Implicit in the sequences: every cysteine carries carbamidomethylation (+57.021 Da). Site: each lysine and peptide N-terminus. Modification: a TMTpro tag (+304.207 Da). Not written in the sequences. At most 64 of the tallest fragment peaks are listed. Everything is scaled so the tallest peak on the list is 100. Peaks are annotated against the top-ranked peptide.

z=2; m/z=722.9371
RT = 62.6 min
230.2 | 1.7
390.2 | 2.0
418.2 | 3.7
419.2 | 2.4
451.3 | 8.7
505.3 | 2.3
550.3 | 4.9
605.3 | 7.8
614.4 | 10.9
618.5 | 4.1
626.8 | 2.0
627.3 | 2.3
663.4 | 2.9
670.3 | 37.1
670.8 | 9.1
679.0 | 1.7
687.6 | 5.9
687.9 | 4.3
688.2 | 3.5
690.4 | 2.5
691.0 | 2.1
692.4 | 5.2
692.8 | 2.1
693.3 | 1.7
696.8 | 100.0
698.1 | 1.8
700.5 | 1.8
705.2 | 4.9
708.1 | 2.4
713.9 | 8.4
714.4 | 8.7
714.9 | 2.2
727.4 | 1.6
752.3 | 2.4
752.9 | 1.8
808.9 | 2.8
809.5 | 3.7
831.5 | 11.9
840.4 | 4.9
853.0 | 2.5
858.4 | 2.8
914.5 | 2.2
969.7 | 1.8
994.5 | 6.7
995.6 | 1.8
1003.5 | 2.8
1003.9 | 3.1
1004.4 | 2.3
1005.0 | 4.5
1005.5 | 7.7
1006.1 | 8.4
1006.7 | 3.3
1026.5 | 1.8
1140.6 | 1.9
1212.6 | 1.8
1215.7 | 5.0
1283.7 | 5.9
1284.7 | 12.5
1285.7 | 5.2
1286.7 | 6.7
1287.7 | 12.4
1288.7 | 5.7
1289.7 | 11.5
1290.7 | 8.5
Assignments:
  451.3 y1 +K
  614.4 y2 +Y
  727.4 y3 +I
  840.4 y4 +L
  419.2 b1 +N
  605.3 b3 +GE
  831.5 b5 +LI
  994.5 b6 +Y
  700.5 b4-H2O
  690.4 a4
  713.9 parent-H2O^2
  995.6 b6 M+1
Putative IDs:
  NGELIYK, high
Modified residues: only the fixed ones | Molecular formula: C54[13C]14H111N11[15N]4O18 | Error: +1.0 ppm | Explained intensity: 17% | From protein: Putative sugar binding secreted protein (KY5_2940, A0A291Q8S2) | Location: 238-244 | Order not shown by the fragments: G2-E3

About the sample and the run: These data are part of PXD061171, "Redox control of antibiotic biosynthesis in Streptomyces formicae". Organism: Streptomyces formicae. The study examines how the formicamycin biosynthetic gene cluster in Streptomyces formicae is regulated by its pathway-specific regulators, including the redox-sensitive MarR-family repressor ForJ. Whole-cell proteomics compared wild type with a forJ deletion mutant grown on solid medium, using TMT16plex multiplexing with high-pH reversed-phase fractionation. Recorded for this sample: material: whole-cell biomass; medium: SFM agar; time: 5 days growth. The digest was prepared with trypsin. Recorded with CID fragmentation (instrument: Orbitrap Eclipse). Expect fragment mass errors of up to 0.5 m/z.